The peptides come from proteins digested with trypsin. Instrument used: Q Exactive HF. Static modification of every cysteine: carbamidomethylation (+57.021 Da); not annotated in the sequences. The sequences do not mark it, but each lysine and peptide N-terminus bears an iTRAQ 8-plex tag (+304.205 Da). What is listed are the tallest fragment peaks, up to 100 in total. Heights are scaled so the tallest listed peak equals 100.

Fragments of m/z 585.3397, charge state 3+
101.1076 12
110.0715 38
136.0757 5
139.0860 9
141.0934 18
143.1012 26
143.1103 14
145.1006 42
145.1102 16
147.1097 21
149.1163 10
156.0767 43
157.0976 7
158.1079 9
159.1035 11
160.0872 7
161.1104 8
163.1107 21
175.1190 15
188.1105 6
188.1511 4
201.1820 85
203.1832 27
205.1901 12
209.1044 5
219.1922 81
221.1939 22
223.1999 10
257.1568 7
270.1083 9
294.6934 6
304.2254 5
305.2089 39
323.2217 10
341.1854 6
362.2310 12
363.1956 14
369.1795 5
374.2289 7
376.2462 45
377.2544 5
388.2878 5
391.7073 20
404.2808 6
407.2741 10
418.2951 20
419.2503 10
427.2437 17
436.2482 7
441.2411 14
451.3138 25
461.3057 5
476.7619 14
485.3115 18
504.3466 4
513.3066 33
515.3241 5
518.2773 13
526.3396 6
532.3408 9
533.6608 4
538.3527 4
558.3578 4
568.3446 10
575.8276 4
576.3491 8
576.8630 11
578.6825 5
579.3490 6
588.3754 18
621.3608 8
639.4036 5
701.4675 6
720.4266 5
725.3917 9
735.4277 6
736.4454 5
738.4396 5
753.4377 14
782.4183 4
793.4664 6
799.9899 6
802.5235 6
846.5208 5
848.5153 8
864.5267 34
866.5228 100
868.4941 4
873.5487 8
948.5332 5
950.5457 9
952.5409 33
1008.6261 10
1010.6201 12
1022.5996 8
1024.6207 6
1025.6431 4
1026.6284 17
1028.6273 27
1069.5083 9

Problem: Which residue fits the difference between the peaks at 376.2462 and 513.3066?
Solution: The separation is 137.0604, consistent with histidine (H) at residue mass 137.0589.

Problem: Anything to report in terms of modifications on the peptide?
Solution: No, nothing to report.

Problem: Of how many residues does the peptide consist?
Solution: 11 residues.

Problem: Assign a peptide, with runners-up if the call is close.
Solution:
- AHPDGVATIKH, probability 99%

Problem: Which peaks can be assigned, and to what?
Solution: 110.0715 immonium H, 156.0767 y1+, 257.1568 b2++, 270.1083 PDG internal, 294.6934 y2++, 363.1956 b4++, 369.1795 PDGV internal, 376.2462 b1+, 391.7073 b5++, 441.2411 b6++, 476.7619 b7++, 485.3115 a2+, 513.3066 b2+, 515.3241 y7++, 518.2773 b8-H2O++, 579.3490 precursor-H2O+++, 588.3754 y2+, 621.3608 y9++, 701.4675 y3+, 725.3917 b4+, 782.4183 b5+, 799.9899 b10++, 802.5235 y4+, 873.5487 y5+

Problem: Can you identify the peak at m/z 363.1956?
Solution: The ion b4++ accounts for m/z 363.1956: the first 4 residues (AHPD), charge 2+.

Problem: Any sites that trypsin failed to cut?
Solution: 1, located after K10.

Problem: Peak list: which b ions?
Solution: b1, b2, b4, b5, b6, b7 and b10.

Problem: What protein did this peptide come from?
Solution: Putative microtubule-actin cross-linking factor 1 isoform X7 (C7M84_001425, A0A423TTQ8), residues 51 to 61.